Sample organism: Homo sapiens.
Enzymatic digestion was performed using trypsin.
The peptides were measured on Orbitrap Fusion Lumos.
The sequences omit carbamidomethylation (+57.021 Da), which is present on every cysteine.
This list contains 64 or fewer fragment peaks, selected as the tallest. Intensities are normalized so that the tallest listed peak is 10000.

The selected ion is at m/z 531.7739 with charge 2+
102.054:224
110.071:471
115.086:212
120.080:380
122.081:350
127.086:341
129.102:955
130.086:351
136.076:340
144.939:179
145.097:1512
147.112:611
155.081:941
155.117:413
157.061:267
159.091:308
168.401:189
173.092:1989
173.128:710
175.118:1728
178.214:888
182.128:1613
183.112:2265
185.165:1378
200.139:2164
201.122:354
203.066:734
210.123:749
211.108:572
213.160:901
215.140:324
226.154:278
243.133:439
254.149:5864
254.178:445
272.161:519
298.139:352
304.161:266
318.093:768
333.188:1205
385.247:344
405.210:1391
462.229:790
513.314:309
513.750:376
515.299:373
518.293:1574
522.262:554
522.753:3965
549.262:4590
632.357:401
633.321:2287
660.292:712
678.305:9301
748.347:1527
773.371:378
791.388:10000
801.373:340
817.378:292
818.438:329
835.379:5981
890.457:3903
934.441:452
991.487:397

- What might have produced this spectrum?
  1) ATVLESEGTR [99%]

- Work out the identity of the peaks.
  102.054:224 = imm. E
110.071:471 = ?
115.086:212 = ?
120.080:380 = ?
122.081:350 = ?
127.086:341 = ?
129.102:955 = ?
130.086:351 = ?
136.076:340 = ?
144.939:179 = ?
145.097:1512 = a2
147.112:611 = ?
155.081:941 = b2-H2O
155.117:413 = ?
157.061:267 = ?
159.091:308 = ?
168.401:189 = ?
173.092:1989 = b2
173.128:710 = TV-CO internal
175.118:1728 = y1
178.214:888 = ?
182.128:1613 = ?
183.112:2265 = TV-H2O internal
185.165:1378 = VL-CO internal
200.139:2164 = ?
201.122:354 = TV internal
203.066:734 = ?
210.123:749 = ?
211.108:572 = ?
213.160:901 = VL internal
215.140:324 = LE-CO internal
226.154:278 = ?
243.133:439 = LE internal
254.149:5864 = b3-H2O
254.178:445 = ?
272.161:519 = b3
298.139:352 = ?
304.161:266 = ?
318.093:768 = ?
333.188:1205 = y3
385.247:344 = b4
405.210:1391 = ?
462.229:790 = y4
513.314:309 = ?
513.750:376 = ?
515.299:373 = ?
518.293:1574 = ?
522.262:554 = ?
522.753:3965 = ?
549.262:4590 = y5
632.357:401 = ?
633.321:2287 = ?
660.292:712 = y6-H2O
678.305:9301 = y6
748.347:1527 = ?
773.371:378 = y7-H2O
791.388:10000 = y7
801.373:340 = ?
817.378:292 = ?
818.438:329 = ?
835.379:5981 = ?
890.457:3903 = y8
934.441:452 = ?
991.487:397 = ?
Probably co-isolated: QVSDDLTER/2 at m/z 531.76, with 304.161 (y2), 405.210 (y3), 518.293 (y4), 633.321 (y5), 748.347 (y6), 835.379 (y7), 934.441 (y8)